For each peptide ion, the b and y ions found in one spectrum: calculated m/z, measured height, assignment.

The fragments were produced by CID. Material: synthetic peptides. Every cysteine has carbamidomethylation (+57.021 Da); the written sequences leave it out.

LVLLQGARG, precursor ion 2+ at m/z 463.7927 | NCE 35
> 714.426/999 "y7+"
> 426.277/609 "b8++"
> 488.258/569 "y5+"
> 360.199/490 "y4+"
> 213.160/460 "b2+"
> 357.716/410 "y7++"
> 601.342/380 "y6+"
> 326.244/300 "b3+"
> 439.328/300 "b4+"
> 567.386/210 "b5+"
> 407.251/100 "y8++"
> 303.178/60 "y3+"
> 232.140/50 "y2+"
> 624.408/40 "b6+"
> 695.445/40 "b7+"
> 813.494/40 "y8+"
> 301.174/30 "y6++"
> 244.632/20 "y5++"

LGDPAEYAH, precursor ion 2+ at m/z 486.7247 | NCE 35
> 687.310/999 "y6+"
> 401.672/559 "y7++"
> 286.140/470 "b3+"
> 344.158/390 "y6++"
> 156.077/330 "y1+"
> 802.337/250 "y7+"
> 817.373/210 "b8+"
> 454.230/200 "b5+"
> 590.257/140 "y5+"
> 859.358/130 "y8+"
> 390.177/110 "y3+"
> 583.272/110 "b6+"
> 171.113/100 "b2+"
> 519.220/80 "y4+"
> 430.183/70 "y8++"
> 383.193/60 "b4+"
> 227.114/40 "y2+"
> 260.114/40 "y4++"
> 746.336/40 "b7+"
> 295.632/20 "y5++"

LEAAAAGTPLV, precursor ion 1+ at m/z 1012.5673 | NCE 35
> 557.329/999 "y6+"
> 584.304/919 "b7+"
> 486.292/879 "y5+"
> 628.366/689 "y7+"
> 429.271/519 "y4+"
> 527.282/440 "b6+"
> 770.441/410 "y9+"
> 699.404/310 "y8+"
> 895.488/250 "b10+"
> 899.483/120 "y10+"
> 456.245/80 "b5+"
> 314.171/30 "b3+"
> 385.208/30 "b4+"
> 685.352/20 "b8+"
> 782.404/10 "b9+"

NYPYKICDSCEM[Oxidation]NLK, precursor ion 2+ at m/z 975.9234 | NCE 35
> 837.370/999 "y13++"
> 897.380/330 "y7+"
> 1172.438/290 "y9+"
> 1285.522/250 "y10+"
> 1054.466/220 "b8+"
> 707.312/180 "y11++"
> 918.902/170 "y14++"
> 779.409/150 "b6+"
> 1012.407/90 "y8+"
> 1413.617/60 "y11+"
> 846.329/50 "b13++"
> 902.871/50 "b14++"
> 939.439/50 "b7+"
> 1691.650/50 "b13+"
> 810.348/40 "y6+"
> 521.275/30 "y4+"
> 538.230/30 "b4+"
> 643.265/30 "y10++"
> 650.318/30 "y5+"
> 666.325/30 "b5+"
> 1430.572/30 "b11+"
> 1576.680/30 "y12+"
> 1577.607/30 "b12+"
> 1804.734/30 "b14+"
> 374.240/20 "y3+"
> 586.723/20 "y9++"
> 715.789/20 "b11++"
> 789.307/20 "b12++"
> 1301.529/20 "b10+"
> 1673.733/20 "y13+"
> 571.253/10 "b9++"

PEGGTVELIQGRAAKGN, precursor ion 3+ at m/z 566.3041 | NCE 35
> 735.905/999 "y15++"
> 800.426/330 "y16++"
> 783.388/210 "b8+"
> 782.926/160 "b16++"
> 670.304/120 "b7+"
> 628.359/110 "y12++"
> 801.433/110 "y8+"
> 514.304/90 "y10++"
> 227.103/80 "b2+"
> 707.394/80 "y14++"
> 457.762/70 "y9++"
> 673.374/70 "y7+"
> 754.415/70 "b15++"
> 541.262/60 "b6+"
> 690.367/60 "b14++"
> 578.825/50 "y11++"
> 678.883/50 "y13++"
> 442.193/40 "b5+"
> 401.220/30 "y8++"
> 460.251/30 "y5+"
> 619.330/30 "b12++"
> 914.517/30 "y9+"
> 230.629/20 "y5++"
> 284.124/20 "b3+"
> 318.177/20 "y3+"
> 616.353/20 "y6+"
> 654.849/20 "b13++"
> 896.472/20 "b9+"
> 341.146/10 "b4+"

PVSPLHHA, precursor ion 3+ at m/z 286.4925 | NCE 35
> 364.173/999 "y3+"
> 381.213/779 "b4+"
> 331.174/739 "y6++"
> 384.711/539 "b7++"
> 197.128/220 "b2+"
> 227.114/220 "y2+"
> 239.132/190 "y4++"
> 182.590/100 "y3++"
> 477.257/70 "y4+"
> 90.055/60 "y1+"
> 574.310/40 "y5+"
> 316.182/20 "b6++"
> 494.297/10 "b5+"

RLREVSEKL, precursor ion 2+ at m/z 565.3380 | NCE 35
> 499.791/999 "b8++"
> 435.743/260 "b7++"
> 426.294/90 "b3+"
> 371.222/50 "b6++"
> 260.197/30 "y2+"
> 575.340/30 "y5+"
> 870.479/30 "b7+"
> 270.192/20 "b2+"
> 278.172/20 "b4++"
> 476.271/20 "y4+"
> 487.287/20 "y8++"
> 654.405/20 "b5+"
> 973.568/20 "y8+"
> 704.383/10 "y6+"

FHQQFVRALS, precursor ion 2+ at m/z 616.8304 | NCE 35
> 564.309/999 "b9++"
> 285.135/908 "b2+"
> 507.767/818 "b8++"
> 948.526/636 "y8+"
> 543.296/363 "y9++"
> 474.767/272 "y8++"
> 820.468/272 "y7+"
> 413.193/182 "b3+"
> 446.272/182 "y4+"
> 472.248/182 "b7++"
> 541.252/182 "b4+"
> 545.341/182 "y5+"
> 692.409/182 "y6+"
> 787.389/91 "b6+"

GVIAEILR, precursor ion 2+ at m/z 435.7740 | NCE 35
> 357.729/999 "y6++"
> 601.367/691 "y5+"
> 407.263/521 "y7++"
> 714.451/521 "y6+"
> 530.330/372 "y4+"
> 270.181/308 "b3+"
> 341.218/255 "b4+"
> 696.429/170 "b7+"
> 157.097/138 "b2+"
> 401.287/138 "y3+"
> 288.203/128 "y2+"
> 583.345/117 "b6+"
> 175.119/106 "y1+"
> 470.261/106 "b5+"
> 265.668/21 "y4++"

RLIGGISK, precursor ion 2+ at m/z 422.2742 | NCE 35
> 610.404/999 "b6+"
> 697.436/699 "b7+"
> 234.145/390 "y2+"
> 497.319/220 "b5+"
> 147.113/190 "y1+"
> 404.250/160 "y4+"
> 349.221/110 "b7++"
> 383.277/90 "b3+"
> 461.272/70 "y5+"
> 687.440/70 "y7+"
> 574.356/60 "y6+"
> 440.298/40 "b4+"
> 270.192/30 "b2+"
> 347.229/30 "y3+"
> 344.224/10 "y7++"

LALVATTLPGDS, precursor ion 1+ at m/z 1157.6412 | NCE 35
> 783.497/999 "b8+"
> 670.413/253 "b7+"
> 1052.599/172 "b11+"
> 761.368/57 "y8+"
> 488.235/46 "y5+"
> 375.151/34 "y4+"
> 468.318/34 "b5+"
> 569.366/34 "b6+"
> 690.330/34 "y7+"
> 589.283/23 "y6+"
> 860.436/23 "y9+"
> 937.572/23 "b10+"
> 973.520/23 "y10+"

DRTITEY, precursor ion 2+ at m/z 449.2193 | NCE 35
> 716.357/999 "b6+"
> 182.081/430 "y1+"
> 587.315/250 "b5+"
> 486.267/240 "b4+"
> 412.171/140 "y3+"
> 311.124/80 "y2+"
> 358.682/50 "b6++"
> 272.135/40 "b2+"
> 626.303/40 "y5+"
> 294.161/30 "b5++"

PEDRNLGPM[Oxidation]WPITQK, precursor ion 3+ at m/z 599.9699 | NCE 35
> 586.356/999 "y5+"
> 508.765/702 "y8++"
> 782.379/661 "b7+"
> 786.404/594 "y13++"
> 772.435/567 "y6+"
> 513.737/526 "b9++"
> 850.925/419 "y14++"
> 593.818/391 "y10++"
> 537.276/364 "y9++"
> 725.358/243 "b6+"
> 376.219/203 "y3+"
> 440.220/149 "b8++"
> 1026.467/135 "b9+"
> 391.693/122 "b7++"
> 655.303/122 "b11++"
> 612.274/108 "b5+"
> 227.103/95 "b2+"
> 711.845/95 "b12++"
> 1016.523/95 "y8+"
> 363.182/81 "b6++"
> 489.303/81 "y4+"
> 728.890/81 "y12++"
> 826.398/81 "b14++"
> 919.471/81 "y7+"
> 293.682/67 "y5++"
> 342.130/67 "b3+"
> 498.231/67 "b4+"
> 762.369/67 "b13++"
> 1212.547/54 "b10+"
> 245.155/40 "y4++"
> 275.171/40 "y2+"
> 1073.545/40 "y9+"
> 306.640/27 "b5++"
> 386.721/27 "y6++"
> 460.239/27 "y7++"
> 606.777/27 "b10++"
> 650.840/27 "y11++"